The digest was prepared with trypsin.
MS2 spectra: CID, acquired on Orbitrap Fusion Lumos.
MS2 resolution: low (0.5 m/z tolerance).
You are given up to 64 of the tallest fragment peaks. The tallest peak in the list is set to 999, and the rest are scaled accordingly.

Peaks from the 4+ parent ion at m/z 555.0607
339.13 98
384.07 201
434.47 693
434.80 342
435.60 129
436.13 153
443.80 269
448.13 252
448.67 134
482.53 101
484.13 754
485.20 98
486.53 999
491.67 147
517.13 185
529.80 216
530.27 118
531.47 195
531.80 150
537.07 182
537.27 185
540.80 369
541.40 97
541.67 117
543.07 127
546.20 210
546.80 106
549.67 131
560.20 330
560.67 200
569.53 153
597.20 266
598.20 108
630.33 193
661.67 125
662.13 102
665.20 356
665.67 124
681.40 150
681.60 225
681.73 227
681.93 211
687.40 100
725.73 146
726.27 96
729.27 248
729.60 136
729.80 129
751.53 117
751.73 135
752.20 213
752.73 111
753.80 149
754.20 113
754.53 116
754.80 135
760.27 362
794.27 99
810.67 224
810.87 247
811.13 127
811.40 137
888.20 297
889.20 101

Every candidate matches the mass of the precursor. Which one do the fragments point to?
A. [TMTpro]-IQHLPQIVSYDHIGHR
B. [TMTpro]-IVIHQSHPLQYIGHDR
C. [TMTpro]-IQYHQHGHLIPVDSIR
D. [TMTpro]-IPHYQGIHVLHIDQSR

Answer: B ([TMTpro]-IVIHQSHPLQYIGHDR).

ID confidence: almost certain
Peak assignments: y4 = 484.13, y5 = 597.20, y6 = 760.27, y9²⁺ = 549.67, y12²⁺ = 725.73, y13²⁺ = 794.27, b3 = 630.33, b7²⁺ = 560.20, b9²⁺ = 665.20, b10²⁺ = 729.60, b10³⁺ = 486.53, b11²⁺ = 810.87, y9-H2O²⁺ or b11³⁺ = 540.80, y4 M+1 = 485.20, y5 M+1 = 598.20